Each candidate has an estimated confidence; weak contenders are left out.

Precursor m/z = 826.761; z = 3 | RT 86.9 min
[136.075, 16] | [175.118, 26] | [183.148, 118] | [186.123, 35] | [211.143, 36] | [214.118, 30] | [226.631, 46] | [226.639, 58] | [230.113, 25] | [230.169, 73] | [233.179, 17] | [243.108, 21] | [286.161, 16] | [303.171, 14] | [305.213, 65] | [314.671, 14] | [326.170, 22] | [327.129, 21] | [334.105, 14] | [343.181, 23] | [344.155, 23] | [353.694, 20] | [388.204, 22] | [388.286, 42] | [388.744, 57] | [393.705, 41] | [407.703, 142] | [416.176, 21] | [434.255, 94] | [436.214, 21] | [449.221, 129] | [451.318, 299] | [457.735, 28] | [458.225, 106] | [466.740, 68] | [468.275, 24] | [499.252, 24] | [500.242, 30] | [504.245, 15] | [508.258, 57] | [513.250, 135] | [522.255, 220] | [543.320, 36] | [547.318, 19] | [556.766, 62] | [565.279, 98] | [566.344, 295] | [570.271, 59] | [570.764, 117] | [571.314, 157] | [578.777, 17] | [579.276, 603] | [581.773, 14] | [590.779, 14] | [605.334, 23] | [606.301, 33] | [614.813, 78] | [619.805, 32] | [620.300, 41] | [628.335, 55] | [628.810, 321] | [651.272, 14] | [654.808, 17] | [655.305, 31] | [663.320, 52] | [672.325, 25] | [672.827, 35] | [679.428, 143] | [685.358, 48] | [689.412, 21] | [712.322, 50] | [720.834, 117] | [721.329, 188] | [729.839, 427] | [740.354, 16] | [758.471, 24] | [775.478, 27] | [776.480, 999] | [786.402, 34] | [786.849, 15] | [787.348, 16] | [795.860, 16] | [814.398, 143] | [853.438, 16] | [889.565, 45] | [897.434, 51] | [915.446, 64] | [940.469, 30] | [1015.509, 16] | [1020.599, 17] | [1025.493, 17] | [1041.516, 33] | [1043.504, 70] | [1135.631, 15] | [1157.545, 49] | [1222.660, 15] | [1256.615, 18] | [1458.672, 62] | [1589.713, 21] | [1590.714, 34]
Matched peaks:
m/z 183.148: internal IP-CO
m/z 186.123: internal NV-CO
m/z 211.143: internal IP
m/z 214.118: internal NV
m/z 230.113: internal TQ
m/z 243.108: internal QN
m/z 286.161: b2++
m/z 305.213: intact tag
m/z 314.671: b3++
m/z 326.170: internal PLD
m/z 334.105: internal SDM
m/z 343.181: b4++
m/z 344.155: internal TQN
m/z 388.744: y4++
m/z 407.703: b5++
m/z 416.176: internal GETQ
m/z 434.255: b1
m/z 449.221: b6-H2O++
m/z 451.318: y1
m/z 458.225: b6++
m/z 513.250: b7-H2O++
m/z 522.255: b7++
m/z 543.320: a2
m/z 566.344: y2
m/z 570.271: b8-H2O++
m/z 570.764: b8-NH3++
m/z 571.314: b2
m/z 579.276: b8++
m/z 619.805: b9-H2O++
m/z 620.300: b9-NH3++
m/z 628.335: b3
m/z 628.810: b9++
m/z 663.320: b10-H2O++
m/z 672.325: b10++
m/z 672.827: b10++ iso1
m/z 679.428: y3
m/z 685.358: b4
m/z 720.834: b11-H2O++
m/z 721.329: b11-NH3++
m/z 729.839: b11++
m/z 758.471: y4-H2O
m/z 776.480: y4
m/z 786.402: a5
m/z 786.849: b12-NH3++
m/z 787.348: b12-NH3++ iso1
m/z 814.398: b5
m/z 889.565: y5
m/z 897.434: b6-H2O
m/z 915.446: b6
m/z 1015.509: a7
m/z 1020.599: y6
m/z 1025.493: b7-H2O
m/z 1043.504: b7
m/z 1135.631: y7
m/z 1157.545: b8
m/z 1222.660: y8
m/z 1256.615: b9
m/z 1458.672: b11
m/z 1589.713: b12
m/z 1590.714: b12 iso1
Call: (tmtpro)-EHGGETQNVSDMIPLDK(tmtpro) (0.99)
Modified residues: a TMTpro tag on the N-terminus and a TMTpro tag on K17; Monoisotopic mass: 2477.2717 Da; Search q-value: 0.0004; From protein: Dystonin (Dst, Q91ZU6); Organism: Mus musculus; Measured neutral mass: 2477.261 Da

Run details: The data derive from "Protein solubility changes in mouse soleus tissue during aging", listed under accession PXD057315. Sample origin: Mus musculus. Tissue fractions run on short gels, in-gel trypsin digestion, 18-plex TMT labelling, basic pH reverse phase fractionation, nano C18 LC-MS/MS (90 min gradient) on Orbitrap Exploris 480, data-dependent HCD. The sample: run type: fraction series; material: soleus muscle; fraction: 54. Cleaved with trypsin. Instrument used: Orbitrap Exploris 480. Fragmentation used: HCD.